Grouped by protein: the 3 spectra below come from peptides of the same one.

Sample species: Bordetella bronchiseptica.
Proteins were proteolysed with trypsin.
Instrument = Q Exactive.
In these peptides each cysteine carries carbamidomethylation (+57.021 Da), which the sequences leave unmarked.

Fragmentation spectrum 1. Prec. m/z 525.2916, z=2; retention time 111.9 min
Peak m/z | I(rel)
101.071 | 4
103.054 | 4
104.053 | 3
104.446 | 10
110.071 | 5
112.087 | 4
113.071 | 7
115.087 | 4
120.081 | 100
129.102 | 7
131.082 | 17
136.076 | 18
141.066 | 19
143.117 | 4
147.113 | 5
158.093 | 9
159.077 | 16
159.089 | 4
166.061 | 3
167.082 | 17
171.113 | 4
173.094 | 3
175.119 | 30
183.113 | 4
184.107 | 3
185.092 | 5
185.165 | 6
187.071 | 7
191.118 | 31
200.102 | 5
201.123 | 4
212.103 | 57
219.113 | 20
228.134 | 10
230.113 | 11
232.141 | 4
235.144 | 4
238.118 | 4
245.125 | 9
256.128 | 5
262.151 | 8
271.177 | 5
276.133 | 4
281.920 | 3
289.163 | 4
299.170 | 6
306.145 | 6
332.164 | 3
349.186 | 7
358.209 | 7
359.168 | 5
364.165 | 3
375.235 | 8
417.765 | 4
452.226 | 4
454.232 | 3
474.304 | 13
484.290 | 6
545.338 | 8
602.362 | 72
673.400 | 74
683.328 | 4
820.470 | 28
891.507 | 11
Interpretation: ASAFAGAVLSR [0.99]
Fragment assignments: 112.087 immonium R-NH3; 120.081 immonium F; 131.082 a(2); 141.066 b(2)-H2O; 143.117 internal AV-CO; 158.093 y(1)-NH3; 159.077 b(2); 171.113 internal AV; 175.119 y(1); 183.113 internal LS-H2O; 191.118 internal AF-CO; 200.102 internal AGA; 201.123 internal LS; 212.103 b(3)-H2O; 219.113 internal AF; 228.134 internal GAV; 230.113 b(3); 245.125 y(2)-NH3; 262.151 y(2); 276.133 internal FAG; 299.170 internal AGAV; 306.145 internal SAF; 358.209 y(3)-NH3; 359.168 b(4)-H2O; 375.235 y(3); 474.304 y(4); 545.338 y(5); 602.362 y(6); 673.400 y(7); 820.470 y(8); 891.507 y(9)

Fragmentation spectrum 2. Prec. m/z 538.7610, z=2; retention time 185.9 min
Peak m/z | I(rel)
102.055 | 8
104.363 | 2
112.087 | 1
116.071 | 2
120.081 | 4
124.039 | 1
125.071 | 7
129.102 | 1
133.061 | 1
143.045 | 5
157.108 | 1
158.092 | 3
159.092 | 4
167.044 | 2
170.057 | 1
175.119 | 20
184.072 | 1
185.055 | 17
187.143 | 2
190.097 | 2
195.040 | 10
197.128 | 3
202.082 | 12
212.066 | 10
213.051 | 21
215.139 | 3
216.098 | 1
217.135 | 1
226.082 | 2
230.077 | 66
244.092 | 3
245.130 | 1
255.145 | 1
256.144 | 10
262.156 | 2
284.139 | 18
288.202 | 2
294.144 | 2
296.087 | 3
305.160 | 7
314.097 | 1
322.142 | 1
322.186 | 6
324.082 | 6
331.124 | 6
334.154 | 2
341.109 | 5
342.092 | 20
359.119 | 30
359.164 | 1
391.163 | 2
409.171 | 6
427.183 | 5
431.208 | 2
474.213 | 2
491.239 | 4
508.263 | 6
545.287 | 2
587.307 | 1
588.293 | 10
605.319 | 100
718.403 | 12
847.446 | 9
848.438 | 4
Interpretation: DNEIPWFR [0.99]
Fragment assignments: 102.055 immonium E; 112.087 immonium R-NH3; 120.081 immonium F; 157.108 y(1)-H2O; 158.092 y(1)-NH3; 159.092 immonium W; 175.119 y(1); 202.082 a(2); 212.066 b(2)-H2O; 213.051 b(2)-NH3; 216.098 internal NE-CO; 226.082 internal NE-H2O; 230.077 b(2); 244.092 internal NE; 256.144 internal PW-CO; 284.139 internal PW; 305.160 y(2)-NH3; 322.186 y(2); 331.124 a(3); 334.154 internal WF; 341.109 b(3)-H2O; 342.092 b(3)-NH3; 359.119 b(3); 431.208 internal PWF; 491.239 y(3)-NH3; 508.263 y(3); 587.307 y(4)-H2O; 588.293 y(4)-NH3; 605.319 y(4); 718.403 y(5); 847.446 y(6)

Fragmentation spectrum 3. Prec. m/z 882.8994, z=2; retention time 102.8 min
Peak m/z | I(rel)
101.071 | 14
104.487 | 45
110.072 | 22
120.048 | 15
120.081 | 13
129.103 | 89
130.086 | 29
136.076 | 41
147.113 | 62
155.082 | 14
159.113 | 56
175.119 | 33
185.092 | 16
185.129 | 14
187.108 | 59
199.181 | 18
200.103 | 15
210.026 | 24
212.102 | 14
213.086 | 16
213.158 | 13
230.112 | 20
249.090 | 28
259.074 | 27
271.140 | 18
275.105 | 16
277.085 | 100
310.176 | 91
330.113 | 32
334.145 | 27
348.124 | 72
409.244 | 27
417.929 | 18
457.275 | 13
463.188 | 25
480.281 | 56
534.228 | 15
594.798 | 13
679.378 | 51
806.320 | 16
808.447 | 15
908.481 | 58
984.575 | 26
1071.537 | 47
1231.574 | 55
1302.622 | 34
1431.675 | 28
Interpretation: SVM[+15.9949]EACYTQAQAVYK [0.99]
Fragment assignments: 101.071 immonium Q; 129.103 y(1)-H2O; 130.086 y(1)-NH3; 136.076 immonium Y; 147.113 y(1); 159.113 a(2); 187.108 b(2); 200.103 internal QA; 212.102 internal TQ-H2O; 230.112 internal TQ; 249.090 internal M[+15.9949]E-CO; 259.074 internal M[+15.9949]E-H2O; 271.140 internal AQA; 277.085 internal M[+15.9949]E; 310.176 y(2); 330.113 internal M[+15.9949]EA-H2O; 334.145 b(3); 348.124 internal M[+15.9949]EA; 409.244 y(3); 463.188 b(4); 480.281 y(4); 534.228 b(5); 679.378 y(6); 908.481 y(8); 1071.537 y(9); 1231.574 y(10); 1302.622 y(11); 1431.675 y(12)

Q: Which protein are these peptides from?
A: ABC transporter, substrate-binding protein, family 7 (L490_1942, A0ABR4RFF2).

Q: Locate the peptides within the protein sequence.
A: ASAFAGAVLSR (179-189), SVMEACYTQAQAVYK (305-319), DNEIPWFR (340-347).

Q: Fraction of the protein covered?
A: 34 of 364 residues, which is 9%.